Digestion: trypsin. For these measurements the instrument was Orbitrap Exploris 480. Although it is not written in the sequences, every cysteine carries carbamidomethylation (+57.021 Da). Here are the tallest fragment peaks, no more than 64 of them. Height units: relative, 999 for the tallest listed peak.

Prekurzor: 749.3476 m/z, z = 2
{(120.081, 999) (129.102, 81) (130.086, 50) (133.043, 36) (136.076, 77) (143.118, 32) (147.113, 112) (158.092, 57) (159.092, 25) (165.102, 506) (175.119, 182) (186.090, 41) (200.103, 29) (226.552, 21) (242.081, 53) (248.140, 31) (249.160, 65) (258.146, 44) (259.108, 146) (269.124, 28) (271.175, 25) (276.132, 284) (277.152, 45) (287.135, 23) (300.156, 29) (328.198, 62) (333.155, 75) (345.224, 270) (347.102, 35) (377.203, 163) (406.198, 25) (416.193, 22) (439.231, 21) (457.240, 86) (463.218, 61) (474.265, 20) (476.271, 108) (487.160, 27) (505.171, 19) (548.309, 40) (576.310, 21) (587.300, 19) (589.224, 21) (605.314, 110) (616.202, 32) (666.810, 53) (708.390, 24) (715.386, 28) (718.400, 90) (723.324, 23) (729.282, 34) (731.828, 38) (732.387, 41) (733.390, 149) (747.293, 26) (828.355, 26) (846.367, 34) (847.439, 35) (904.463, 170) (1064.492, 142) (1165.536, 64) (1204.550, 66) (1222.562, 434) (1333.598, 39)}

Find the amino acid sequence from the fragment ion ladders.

A neutral mass of 1496.681 Da follows from the precursor at m/z 749.3476 with charge 2+.

Starting from water plus a proton (19.018), the y series reads from the C-terminus:
y1 147.113: +128.095 = K
y3 377.203: +230.090 = a gap that could be E + T, or M + V
y4 476.271: +99.068 = V
y5 605.314: +129.043 = E
y6 718.400: +113.086 = L/I
y7 847.439: +129.039 = E
y8 904.463: +57.024 = G
y9 1064.492: +160.029 = C(+57.02)
y10 1165.536: +101.044 = T
From the last y ion to the intact peptide (MH+): 332.15 = a gap of unknown composition

b ions read from the N-terminal end; the starting point is a proton (1.007):
b2 276.132: +275.125 = a gap that could be F + Q, or K + M(+15.99)
b3 333.155: +57.023 = G

That gives [275.125]GTCGELEV[230.090]K; these steps do not settle the rest. Each L may be isoleucine.

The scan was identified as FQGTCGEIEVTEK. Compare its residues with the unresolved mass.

275.125 Da is FQ, whose residues add up to 275.127.
230.090 Da is TE, whose residues add up to 230.090.
Whole peptide: calculated 1496.682 Da, measured 1496.681.

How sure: very strong, 99%
Ion assignments:
* 120.08 = imm F
* 129.10 = y(1)-H2O
* 130.09 = y(1)-NH3
* 133.04 = imm C(cam)
* 147.11 = y(1)
* 248.14 = a(2)
* 258.15 = y(2)-H2O
* 259.11 = b(2)-NH3
* 269.12 = int(QGT-H2O)
* 276.13 = b(2)
* 287.14 = int(QGT)
* 300.16 = int(GEI)
* 333.16 = b(3)
* 347.10 = int(CGE)
* 377.20 = y(3)
* 416.19 = b(4)-H2O
* 476.27 = y(4)
* 587.30 = y(5)-H2O
* 605.31 = y(5)
* 666.81 = y(12)-H2O(2+)
* 718.40 = y(6)
* 847.44 = y(7)
* 904.46 = y(8)
* 1064.49 = y(9)
* 1165.54 = y(10)